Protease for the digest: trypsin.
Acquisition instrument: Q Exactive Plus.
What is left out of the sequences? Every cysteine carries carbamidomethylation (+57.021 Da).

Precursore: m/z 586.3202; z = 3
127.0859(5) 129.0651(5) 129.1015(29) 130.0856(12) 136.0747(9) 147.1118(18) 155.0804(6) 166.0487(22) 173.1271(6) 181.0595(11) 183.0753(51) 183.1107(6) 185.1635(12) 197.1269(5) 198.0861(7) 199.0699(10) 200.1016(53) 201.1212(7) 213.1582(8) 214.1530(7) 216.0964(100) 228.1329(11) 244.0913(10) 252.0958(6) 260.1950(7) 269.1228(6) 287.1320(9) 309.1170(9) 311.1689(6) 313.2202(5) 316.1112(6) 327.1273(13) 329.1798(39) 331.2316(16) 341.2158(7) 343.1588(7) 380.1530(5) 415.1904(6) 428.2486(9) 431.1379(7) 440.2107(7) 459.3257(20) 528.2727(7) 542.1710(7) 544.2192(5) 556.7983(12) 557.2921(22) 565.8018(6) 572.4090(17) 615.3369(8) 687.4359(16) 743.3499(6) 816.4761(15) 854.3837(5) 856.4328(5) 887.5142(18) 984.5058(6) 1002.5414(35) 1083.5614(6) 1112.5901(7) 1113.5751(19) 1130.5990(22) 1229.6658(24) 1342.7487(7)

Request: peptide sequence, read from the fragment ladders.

From precursor m/z 586.3202 and charge 3+, the neutral mass comes to 1755.939 Da.

In the y series, reading runs from the C-terminus and begins at water plus a proton (19.018):
y1 147.1118: +128.0940 = K
y2 260.1950: +113.0832 = L/I
y3 331.2316: +71.0366 = A
y4 459.3257: +128.0941 = K
y5 572.4090: +113.0833 = L/I
y6 687.4359: +115.0269 = D
y7 816.4761: +129.0402 = E
y8 887.5142: +71.0381 = A
y9 1002.5414: +115.0272 = D
y10 1130.5990: +128.0576 = Q
y11 1229.6658: +99.0668 = V
y12 1342.7487: +113.0829 = L/I
The whole peptide (MH+) lies 414.20 above the last y ion, matching residues left unassigned

b series read N-terminus first; origin at a proton (1.007):
b2 200.1016: +199.0943 = a gap that could be A + Q
b3 287.1320: +87.0304 = S
b4 415.1904: +128.0584 = Q
b5 528.2727: +113.0823 = L/I

Together the steps give [gap 199.0943]SQLVQDAEDLKALK, with each open stretch written as its mass. I and L are not distinguished.

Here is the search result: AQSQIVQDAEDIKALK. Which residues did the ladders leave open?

Gap 199.0943 -> AQ (199.096)
Whole peptide: calculated 1755.937 Da, measured 1755.939.

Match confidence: near certain, 99%
Labelled peaks: internal QS 216.0964, b2 200.1016, b2-NH3 183.0753, internal SQI 329.1798, y9 1002.5414, y1-H2O 129.1015, y11 1229.6658, y10 1130.5990, y10-NH3^2 557.2921, y4 459.3257, y10-NH3 1113.5751, y8 887.5142, y1 147.1118, y5 572.4090, y3 331.2316, y6 687.4359, y7 816.4761, internal IV-CO 185.1635, y10-H2O^2 556.7983, y1-NH3 130.0856, internal VQ 228.1329, internal QD 244.0913, internal SQIV 428.2486, b3 287.1320, y11^2 615.3369, internal IV 213.1582, y2 260.1950, internal DAED 431.1379, internal VQD 343.1588, internal QS-H2O 198.0861, b5 528.2727, y12 1342.7487, y10-H2O 1112.5901, internal QIV 341.2158, y10^2 565.8018, internal SQI-H2O 311.1689, internal DAE 316.1112, b4 415.1904, b3-H2O 269.1228, y3-H2O 313.2202